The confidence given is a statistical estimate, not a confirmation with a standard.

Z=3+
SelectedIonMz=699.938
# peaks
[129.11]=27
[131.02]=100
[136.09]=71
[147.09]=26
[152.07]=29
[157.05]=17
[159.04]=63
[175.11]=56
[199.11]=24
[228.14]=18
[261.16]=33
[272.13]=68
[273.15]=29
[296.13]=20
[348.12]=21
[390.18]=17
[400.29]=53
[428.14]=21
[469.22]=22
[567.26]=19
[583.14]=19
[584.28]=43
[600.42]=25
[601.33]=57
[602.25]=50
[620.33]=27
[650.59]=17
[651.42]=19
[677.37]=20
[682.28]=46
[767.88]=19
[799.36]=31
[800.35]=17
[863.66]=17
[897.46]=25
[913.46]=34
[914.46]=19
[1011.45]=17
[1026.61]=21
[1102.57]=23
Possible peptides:
1. SAS(+79.97)SDTSEELNSQDS(+79.97)PKR	30%
2. SASSDTS(+79.97)EELNSQDS(+79.97)PKR	25%
3. SASS(+79.97)DTSEELNSQDS(+79.97)PKR	25%
4. SASSDT(+79.97)SEELNSQDS(+79.97)PKR	20%
Species: Mus musculus
Explained peaks (first sequence): a2 at 131.02, y2++ at 152.07, y1-H2O at 157.05, b2 at 159.04, y1 at 175.11, b3-H3PO4 at 228.14, y3 at 400.29, y4-H3PO4 at 469.22, y4 at 567.26, y5-H3PO4 at 584.28, b11++ at 601.33, y5 at 682.28, y7-H3PO4 at 799.36, y7-H3PO4 M+1 at 800.35, y7 at 897.46, y8-H3PO4 or b17-H3PO4++ at 913.46, y8 at 1011.45, y9-H3PO4 at 1026.61

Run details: Sample from Mus musculus. Data acquired on Orbitrap Fusion Lumos. Low-resolution MS/MS; allow 0.5 m/z on fragment masses.